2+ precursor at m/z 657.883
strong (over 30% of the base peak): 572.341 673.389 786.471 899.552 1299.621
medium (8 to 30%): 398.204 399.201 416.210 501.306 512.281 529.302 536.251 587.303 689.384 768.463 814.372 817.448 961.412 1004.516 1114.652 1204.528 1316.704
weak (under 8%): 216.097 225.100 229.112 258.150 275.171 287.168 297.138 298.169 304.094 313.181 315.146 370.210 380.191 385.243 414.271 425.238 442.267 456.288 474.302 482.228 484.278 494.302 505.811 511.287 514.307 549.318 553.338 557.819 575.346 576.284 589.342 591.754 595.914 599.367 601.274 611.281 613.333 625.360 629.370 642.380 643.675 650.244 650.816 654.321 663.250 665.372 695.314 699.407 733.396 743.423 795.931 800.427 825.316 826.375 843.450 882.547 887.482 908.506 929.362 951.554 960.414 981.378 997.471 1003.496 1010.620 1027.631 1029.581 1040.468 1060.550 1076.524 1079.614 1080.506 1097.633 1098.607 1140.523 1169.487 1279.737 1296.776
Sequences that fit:
1. SLSQILTPSIQK (prob. 99%)
Modifications: none
Calculated mass: 1313.7555 Da
Intensity explained: 51%
Precursor neutral mass: 1313.751 Da
Peak annotations: 275.171 y2, 572.341 y5, 673.389 y6, 786.471 y7, 899.552 y8, 1027.631 y9, 514.307 y9^2, 1114.652 y10, 557.819 y10^2, 416.210 b4, 529.302 b5, 642.380 b6, 743.423 b7, 258.150 y2-17, 768.463 y7-18, 882.547 y8-17, 1097.633 y10-17, 549.318 y10-17^2, 398.204 b4-18, 511.287 b5-18, 512.281 b5-17, 625.360 b6-17, 501.306 a5, 216.097 internal SQ, 442.267 internal LSQI

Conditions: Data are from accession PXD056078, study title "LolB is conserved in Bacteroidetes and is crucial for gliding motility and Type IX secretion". Source species: Flavobacterium johnsoniae. The digesting enzyme was trypsin. The instrument was timsTOF Pro.